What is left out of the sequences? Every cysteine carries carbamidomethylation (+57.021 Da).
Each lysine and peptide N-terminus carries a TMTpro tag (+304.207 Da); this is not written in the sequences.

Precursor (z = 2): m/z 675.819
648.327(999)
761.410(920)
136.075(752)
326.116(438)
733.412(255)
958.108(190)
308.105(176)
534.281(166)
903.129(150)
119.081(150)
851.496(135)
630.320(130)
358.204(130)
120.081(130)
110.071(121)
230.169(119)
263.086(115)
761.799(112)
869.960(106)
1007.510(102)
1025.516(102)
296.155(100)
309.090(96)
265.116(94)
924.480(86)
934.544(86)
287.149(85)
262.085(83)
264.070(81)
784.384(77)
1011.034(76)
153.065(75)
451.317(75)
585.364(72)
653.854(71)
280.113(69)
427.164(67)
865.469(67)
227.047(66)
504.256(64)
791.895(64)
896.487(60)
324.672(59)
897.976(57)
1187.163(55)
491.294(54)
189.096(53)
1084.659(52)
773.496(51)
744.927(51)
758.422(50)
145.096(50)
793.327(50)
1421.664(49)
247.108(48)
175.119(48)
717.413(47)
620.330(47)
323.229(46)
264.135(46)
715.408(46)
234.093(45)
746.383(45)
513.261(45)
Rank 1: NDGGIYTCF - high, 98%
Formula: C53[13C]7H88N12[15N]2O19S
Calculated monoisotopic mass: 1349.6246 Da
Backbone bonds with an ion: 5 of 8
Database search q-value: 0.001
Taxon: Homo sapiens
Cleavage: one end was not made by the enzyme
Residues whose order the peaks leave open: N1-D2, C8-F9
Marked peaks:
648.327(999) (b4)
761.410(920) (b5)
136.075(752) (imm(Y))
326.116(438) (y2)
733.412(255) (a5)
958.108(190) (?)
308.105(176) (y2-H2O)
534.281(166) (b2)
903.129(150) (?)
119.081(150) (?)
851.496(135) (?)
630.320(130) (b4-H2O)
358.204(130) (?)
120.081(130) (imm(F))
110.071(121) (?)
230.169(119) (?)
263.086(115) (?)
761.799(112) (?)
869.960(106) (?)
1007.510(102) (b7-H2O)
1025.516(102) (b7)
296.155(100) (?)
309.090(96) (?)
265.116(94) (internal-YT)
924.480(86) (b6)
934.544(86) (?)
287.149(85) (?)
262.085(83) (internal-TC)
264.070(81) (?)
784.384(77) (?)
1011.034(76) (?)
153.065(75) (?)
451.317(75) (?)
585.364(72) (?)
653.854(71) (?)
280.113(69) (?)
427.164(67) (y3)
865.469(67) (?)
227.047(66) (?)
504.256(64) (?)
791.895(64) (?)
896.487(60) (?)
324.672(59) (?)
897.976(57) (?)
1187.163(55) (?)
491.294(54) (?)
189.096(53) (?)
1084.659(52) (?)
773.496(51) (?)
744.927(51) (?)
758.422(50) (?)
145.096(50) (?)
793.327(50) (?)
1421.664(49) (?)
247.108(48) (internal-YT-H2O)
175.119(48) (?)
717.413(47) (?)
620.330(47) (a4)
323.229(46) (?)
264.135(46) (?)
715.408(46) (?)
234.093(45) (internal-TC-CO)
746.383(45) (?)
513.261(45) (?)

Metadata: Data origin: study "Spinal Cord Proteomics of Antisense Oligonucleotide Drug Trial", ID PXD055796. Species of origin: Homo sapiens. Proteins were digested with trypsin. Spectra were recorded on Orbitrap Astral using HCD fragmentation.